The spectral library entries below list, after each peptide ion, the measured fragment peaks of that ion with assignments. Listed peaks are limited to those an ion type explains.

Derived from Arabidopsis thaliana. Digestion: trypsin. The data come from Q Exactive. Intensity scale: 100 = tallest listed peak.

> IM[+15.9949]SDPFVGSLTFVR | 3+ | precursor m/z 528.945
    120.08 <79> (immonium F)
    158.09 <3> (y1-NH3)
    175.12 <20> (y1)
    217.13 <7> (PF-CO internal)
    235.08 <4> (M[+15.9949]S internal)
    245.13 <10> (PF internal)
    249.12 <3> (TF internal)
    257.16 <3> (y2-NH3)
    261.13 <13> (b2)
    274.19 <3> (y2)
    350.10 <6> (M[+15.9949]SD internal)
    352.71 <4> (y6-H2O^2+)
    404.23 <3> (y3-NH3)
    421.26 <20> (y3)
    445.18 <12> (b4-H2O)
    463.19 <32> (b4)
    522.31 <55> (y4)
    560.24 <23> (b5)
    635.39 <15> (y5)
    643.32 <3> (b6-CH4SO)
    679.31 <4> (a6)
    689.30 <3> (b6-H2O)
    707.31 <47> (b6)
    722.42 <20> (y6)
    761.44 <18> (y7-H2O)
    779.45 <100> (y7)
    878.52 <14> (y8)
Posterior probability: 99%

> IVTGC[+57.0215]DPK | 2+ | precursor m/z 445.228
    129.10 <15> (y1-H2O)
    130.09 <3> (y1-NH3)
    133.04 <3> (immonium C(cam))
    147.11 <14> (y1)
    159.08 <2> (TG internal)
    173.13 <2> (VT-CO internal)
    183.11 <1> (VT-H2O internal)
    185.17 <74> (a2)
    201.12 <3> (VT internal)
    213.16 <17> (b2)
    226.16 <14> (y2-H2O)
    244.17 <100> (y2)
    276.07 <6> (C[+57.0215]D internal)
    319.11 <2> (TGC[+57.0215] internal)
    333.09 <3> (GC[+57.0215]D internal)
    434.14 <18> (TGC[+57.0215]D internal)
    519.22 <2> (y4)
    576.25 <11> (y5)
    628.28 <2> (b6-H2O)
    677.30 <65> (y6)
    776.36 <15> (y7)
Posterior probability: 99%

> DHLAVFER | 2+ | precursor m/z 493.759
    120.08 <99> (immonium F)
    158.09 <9> (y1-NH3)
    171.11 <20> (AV internal)
    175.12 <52> (y1)
    225.10 <23> (a2)
    235.08 <20> (b2-H2O)
    251.15 <9> (HL internal)
    253.09 <100> (b2)
    366.18 <21> (b3)
    451.23 <9> (y3)
    550.31 <17> (y4)
    621.34 <67> (y5)
    734.42 <72> (y6)
Posterior probability: 99%

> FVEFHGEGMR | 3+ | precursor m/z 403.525
    120.08 <100> (immonium F)
    158.09 <5> (y1-NH3)
    175.12 <10> (y1)
    195.09 <3> (HG internal)
    201.12 <6> (VE-CO internal)
    219.15 <21> (a2)
    229.12 <5> (VE internal)
    257.14 <3> (FH-CO internal)
    285.13 <6> (FH internal)
    343.66 <35> (y6^2+)
    363.18 <9> (y3)
    396.17 <5> (EFH-H2O internal)
    414.18 <3> (EFH internal)
    417.19 <7> (y7^2+)
    472.71 <10> (y8-H2O^2+)
    481.71 <3> (y8^2+)
    492.23 <5> (y4)
    531.24 <2> (y9^2+)
    532.23 <2> (y5-NH3)
    549.25 <47> (y5)
    686.31 <14> (y6)
    833.38 <7> (y7)
Posterior probability: 99%

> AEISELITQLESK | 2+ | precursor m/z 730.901
    129.10 <18> (y1-H2O)
    147.11 <13> (y1)
    173.09 <48> (a2)
    173.13 <13> (IS-CO internal)
    201.09 <100> (b2)
    201.12 <20> (IS internal)
    215.14 <11> (IT internal)
    217.08 <16> (SE internal)
    230.12 <13> (TQ internal)
    234.15 <27> (y2)
    243.13 <9> (EI internal)
    312.16 <21> (EIS-H2O internal)
    314.17 <17> (b3)
    330.17 <32> (EIS internal)
    343.20 <13> (ITQ internal)
    345.18 <15> (y3-H2O)
    363.19 <19> (y3)
    383.19 <11> (b4-H2O)
    401.20 <12> (b4)
    443.26 <11> (ISEL internal)
    476.27 <29> (y4)
    512.24 <15> (b5-H2O)
    530.25 <12> (b5)
    587.31 <10> (y5-NH3)
    604.33 <15> (y5)
    705.38 <77> (y6)
    818.47 <59> (y7)
    931.55 <47> (y8)
    1060.60 <24> (y9)
    1147.63 <65> (y10)
    1260.71 <15> (y11)
Posterior probability: 99%